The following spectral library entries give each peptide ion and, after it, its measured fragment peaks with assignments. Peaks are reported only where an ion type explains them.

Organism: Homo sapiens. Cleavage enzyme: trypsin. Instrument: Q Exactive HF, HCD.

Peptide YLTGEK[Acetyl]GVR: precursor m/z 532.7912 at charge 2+
m=249.160 h=71 "a2"
m=277.155 h=14 "b2"
m=331.210 h=11 "y3"
m=385.713 h=6 "y7-18^2"
m=394.715 h=6 "y7^2"
m=442.253 h=7 "y8-18^2"
m=501.314 h=18 "y4"
m=630.351 h=11 "y5"
m=687.380 h=38 "y6"
m=788.426 h=100 "y7"
m=901.513 h=12 "y8"
Match confidence: 99%

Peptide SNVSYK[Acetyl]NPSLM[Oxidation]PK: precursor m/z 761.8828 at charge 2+
m=202.081 h=100 "b2"
m=244.165 h=24 "y2"
m=391.200 h=21 "y3"
m=688.372 h=57 "y6"
m=802.404 h=27 "y7"
m=972.514 h=32 "y8"
m=1222.603 h=27 "y10"
Match confidence: 99%